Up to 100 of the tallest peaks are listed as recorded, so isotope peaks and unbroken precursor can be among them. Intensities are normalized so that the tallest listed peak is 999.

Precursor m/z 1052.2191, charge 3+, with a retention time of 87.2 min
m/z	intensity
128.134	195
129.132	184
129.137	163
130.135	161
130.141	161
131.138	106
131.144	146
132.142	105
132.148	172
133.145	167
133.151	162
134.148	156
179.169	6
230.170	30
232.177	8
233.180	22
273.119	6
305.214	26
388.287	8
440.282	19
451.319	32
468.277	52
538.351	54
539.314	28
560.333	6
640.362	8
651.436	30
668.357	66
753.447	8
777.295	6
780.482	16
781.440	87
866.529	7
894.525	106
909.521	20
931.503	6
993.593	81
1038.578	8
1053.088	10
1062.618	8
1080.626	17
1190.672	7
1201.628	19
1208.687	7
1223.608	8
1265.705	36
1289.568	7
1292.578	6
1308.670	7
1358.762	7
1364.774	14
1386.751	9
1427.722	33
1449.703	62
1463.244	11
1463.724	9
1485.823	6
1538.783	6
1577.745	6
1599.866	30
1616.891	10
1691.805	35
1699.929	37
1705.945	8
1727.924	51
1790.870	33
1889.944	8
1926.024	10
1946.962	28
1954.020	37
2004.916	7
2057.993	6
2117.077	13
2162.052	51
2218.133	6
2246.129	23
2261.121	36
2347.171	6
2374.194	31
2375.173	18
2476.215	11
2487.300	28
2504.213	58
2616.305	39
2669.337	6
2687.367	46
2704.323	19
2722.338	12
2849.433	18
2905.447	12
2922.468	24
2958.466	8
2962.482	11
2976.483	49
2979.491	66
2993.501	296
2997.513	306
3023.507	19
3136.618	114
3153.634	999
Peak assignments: none made
Assignment: unassigned

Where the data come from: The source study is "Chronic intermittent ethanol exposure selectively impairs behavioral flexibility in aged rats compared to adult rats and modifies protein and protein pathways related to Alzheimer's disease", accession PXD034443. The sample comes from Rattus norvegicus. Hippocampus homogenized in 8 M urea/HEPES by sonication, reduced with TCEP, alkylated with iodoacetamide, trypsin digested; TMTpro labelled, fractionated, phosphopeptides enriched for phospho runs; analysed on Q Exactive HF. The sample: material: hippocampus; time: aged (70 weeks old at start); tmt mix: ethanol gavage and water gavage rats; fraction: 22. Enzyme used for proteolysis: trypsin. Mass spectrometer: Q Exactive HF.